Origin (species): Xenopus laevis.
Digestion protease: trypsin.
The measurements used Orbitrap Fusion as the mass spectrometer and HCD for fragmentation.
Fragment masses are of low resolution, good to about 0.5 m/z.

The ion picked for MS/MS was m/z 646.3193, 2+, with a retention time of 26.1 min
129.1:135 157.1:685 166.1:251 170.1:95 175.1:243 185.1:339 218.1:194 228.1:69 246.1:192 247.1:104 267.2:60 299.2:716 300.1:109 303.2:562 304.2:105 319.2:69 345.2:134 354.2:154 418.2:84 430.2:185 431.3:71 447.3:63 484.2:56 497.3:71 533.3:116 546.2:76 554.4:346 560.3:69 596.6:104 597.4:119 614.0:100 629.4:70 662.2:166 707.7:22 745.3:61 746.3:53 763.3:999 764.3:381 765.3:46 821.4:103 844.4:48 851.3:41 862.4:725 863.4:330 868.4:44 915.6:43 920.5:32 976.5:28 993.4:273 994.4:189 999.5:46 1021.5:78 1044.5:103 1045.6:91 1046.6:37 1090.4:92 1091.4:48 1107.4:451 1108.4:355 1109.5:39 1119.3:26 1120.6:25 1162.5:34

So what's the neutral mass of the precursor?
Result 1290.624 Da; calc: (m/z − 1.00728) × 2.

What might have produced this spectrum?
AINMVTEDDKR
Chance of being right: 99%

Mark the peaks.
y6 (763.3), y7 (862.4), b3 (299.2), a2 (157.1), y2 (303.2), y9 (1107.4), y6 M+1 (764.3), y9 M+1 (1108.4), y9++ (554.4), b2 (185.1), y7 M+1 (863.4), y8 (993.4), y1 (175.1), y8 M+1 (994.4), b4 (430.2), y5 (662.2), y4 (533.3), y9-NH3 (1090.4), y3 (418.2), b4 M+1 (431.3), y8++ (497.3), y6-H2O (745.3), y9-NH3 M+1 (1091.4), y7-H2O (844.4), y8-NH3 (976.5)

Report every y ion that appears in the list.
y1, y2, y3, y4, y5, y6, y7, y8 and y9.

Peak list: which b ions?
b2, b3 and b4.

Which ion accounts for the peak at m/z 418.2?
m/z: 418.2 | Ion: y3 | Description: the last 3 residues (DKR), charge 1+